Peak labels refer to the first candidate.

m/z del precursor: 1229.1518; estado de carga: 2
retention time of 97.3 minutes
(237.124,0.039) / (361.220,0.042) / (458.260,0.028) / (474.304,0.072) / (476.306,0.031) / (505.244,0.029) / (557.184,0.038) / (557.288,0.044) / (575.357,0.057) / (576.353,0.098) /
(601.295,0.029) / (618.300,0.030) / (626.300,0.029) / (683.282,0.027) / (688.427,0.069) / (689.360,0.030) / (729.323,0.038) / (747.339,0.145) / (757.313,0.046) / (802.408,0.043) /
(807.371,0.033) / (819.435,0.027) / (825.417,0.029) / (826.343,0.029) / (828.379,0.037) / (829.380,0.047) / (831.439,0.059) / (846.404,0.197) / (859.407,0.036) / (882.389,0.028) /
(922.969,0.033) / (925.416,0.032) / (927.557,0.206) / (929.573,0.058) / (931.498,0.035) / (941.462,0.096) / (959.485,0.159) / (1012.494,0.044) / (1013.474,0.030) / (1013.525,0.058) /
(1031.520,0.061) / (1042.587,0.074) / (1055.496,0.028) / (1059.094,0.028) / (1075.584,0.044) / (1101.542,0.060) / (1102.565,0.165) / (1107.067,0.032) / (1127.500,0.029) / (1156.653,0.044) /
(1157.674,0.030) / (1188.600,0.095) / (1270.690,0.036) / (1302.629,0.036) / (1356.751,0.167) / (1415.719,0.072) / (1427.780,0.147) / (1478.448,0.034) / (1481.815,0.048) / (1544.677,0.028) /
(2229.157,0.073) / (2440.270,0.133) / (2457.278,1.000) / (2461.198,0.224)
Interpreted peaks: [(361.220, "y3+ +VSR"), (474.304, "y4+ +L"), (575.357, "y5+ +T"), (688.427, "y6+ +L"), (927.557, "y9+ +PAA"), (1042.587, "y10+ +D"), (1356.751, "y13+ +SNL"), (1427.780, "y14+ +A"), (2229.157, "y21+"), (618.300, "b5+"), (747.339, "b6+ +E"), (846.404, "b7+ +V"), (959.485, "b8+ +L"), (1101.542, "b10+ +AA"), (1188.600, "b11+ +S"), (1302.629, "b12+ +N"), (1415.719, "b13+ +L"), (1481.815, "y15-NH3+"), (729.323, "b6-H2O+"), (828.379, "b7-H2O+"), (829.380, "b7-NH3+"), (941.462, "b8-H2O+"), (1012.494, "b9-H2O+"), (1013.474, "b9-NH3+")]
Sequences that fit:
  EVQFNEVLAASNLDPAALTLVSR: 99%
Monoisotopic mass: 2456.2911 Da; Share of listed intensity explained: 41%; Bond coverage: 15 of 22; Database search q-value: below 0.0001; Taxon: Homo sapiens; Precursor neutral mass: 2456.289 Da

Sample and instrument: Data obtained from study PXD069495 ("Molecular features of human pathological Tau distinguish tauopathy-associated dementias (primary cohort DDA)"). The analysed material came from Homo sapiens. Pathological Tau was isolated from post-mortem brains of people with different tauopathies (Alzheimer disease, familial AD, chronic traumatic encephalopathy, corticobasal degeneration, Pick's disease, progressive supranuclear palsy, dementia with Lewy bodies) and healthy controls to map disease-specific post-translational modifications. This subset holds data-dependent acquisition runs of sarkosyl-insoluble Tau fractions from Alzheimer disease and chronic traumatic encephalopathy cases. The sample: material: cerebral cortex; clinical group: chronic traumatic encephalopathy; extract: sarkosyl-insoluble fraction. Protease used: trypsin. Tandem mass spectra were obtained on timsTOF Pro.